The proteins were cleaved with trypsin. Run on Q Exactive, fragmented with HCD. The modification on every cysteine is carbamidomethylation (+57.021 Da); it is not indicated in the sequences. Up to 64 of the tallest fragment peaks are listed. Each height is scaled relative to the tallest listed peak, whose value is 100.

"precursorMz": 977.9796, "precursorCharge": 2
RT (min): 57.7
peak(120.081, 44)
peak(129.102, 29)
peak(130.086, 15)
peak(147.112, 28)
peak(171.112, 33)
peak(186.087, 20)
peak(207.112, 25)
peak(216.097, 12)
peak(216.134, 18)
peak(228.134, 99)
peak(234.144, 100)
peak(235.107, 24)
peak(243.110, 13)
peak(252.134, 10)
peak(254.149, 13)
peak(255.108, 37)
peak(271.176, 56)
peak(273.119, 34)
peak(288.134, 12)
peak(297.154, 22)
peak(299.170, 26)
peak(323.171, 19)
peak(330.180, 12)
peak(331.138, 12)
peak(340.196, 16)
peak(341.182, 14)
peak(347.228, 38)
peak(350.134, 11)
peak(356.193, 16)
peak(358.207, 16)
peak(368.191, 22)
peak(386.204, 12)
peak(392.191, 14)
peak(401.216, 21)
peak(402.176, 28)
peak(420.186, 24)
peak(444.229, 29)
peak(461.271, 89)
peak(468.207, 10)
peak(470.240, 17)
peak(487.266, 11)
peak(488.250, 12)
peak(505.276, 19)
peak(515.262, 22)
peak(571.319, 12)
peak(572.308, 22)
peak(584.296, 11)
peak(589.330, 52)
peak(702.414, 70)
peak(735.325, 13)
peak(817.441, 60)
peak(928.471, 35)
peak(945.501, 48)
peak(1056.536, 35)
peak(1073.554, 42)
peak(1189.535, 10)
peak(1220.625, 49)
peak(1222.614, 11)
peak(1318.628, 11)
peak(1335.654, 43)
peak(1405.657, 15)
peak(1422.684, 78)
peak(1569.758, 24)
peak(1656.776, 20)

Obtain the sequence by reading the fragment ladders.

Neutral mass 1953.945 Da (precursor m/z 977.9796, 2+).

y series | from C-terminus | start H2O + H+ (19.018):
y1 147.112: +128.094 = K
y2 234.144: +87.032 = S
y3 347.228: +113.084 = L/I
y4 461.271: +114.043 = N
y5 589.330: +128.059 = Q
y6 702.414: +113.084 = L/I
y7 817.441: +115.027 = D
y8 945.501: +128.060 = Q
y9 1073.554: +128.053 = Q
y10 1220.625: +147.071 = F
y11 1335.654: +115.029 = D
y12 1422.684: +87.030 = S
y13 1569.758: +147.074 = F
y14 1656.776: +87.018 = S
From the last y ion up to MH+: 298.18 = unidentified residues

Start at 1.007 (a proton) and follow the b series from the N-terminus:
b2 171.112: +170.105 = a gap, perhaps A + V, or G + L/I
b3 228.134: +57.022 = G
b4 299.170: +71.036 = A
b5 386.204: +87.034 = S
b 735.325: +349.121 = unidentified residues

Sequence with mass gaps: [170.105]GASFSDFQQDLQNLSK. Each L may be isoleucine.

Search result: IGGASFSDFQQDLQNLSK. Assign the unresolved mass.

IG weighs 170.106, for the gap of 170.105.
Total: 1953.943 Da calculated, 1953.945 Da from the precursor.

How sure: confident
What each peak is:
120.081  imm F
129.102  y_1-H2O
130.086  y_1-NH3
147.112  y_1
171.112  b_2
186.087  internal GGA
207.112  internal SF-CO
216.097  internal GAS
216.134  y_2-H2O
228.134  b_3
234.144  y_2
235.107  internal SF
243.110  internal QN
271.176  a_4
273.119  internal GGAS
299.170  b_4
347.228  y_3
350.134  internal FSD
356.193  internal LQN
358.207  a_5
368.191  b_5-H2O
386.204  b_5
461.271  y_4
515.262  b_6-H2O
571.319  y_5-H2O
572.308  y_5-NH3
589.330  y_5
702.414  y_6
735.325  b_8
817.441  y_7
928.471  y_8-NH3
945.501  y_8
1056.536  y_9-NH3
1073.554  y_9
1220.625  y_10
1318.628  y_11-NH3
1335.654  y_11
1405.657  y_12-NH3
1422.684  y_12
1569.758  y_13
1656.776  y_14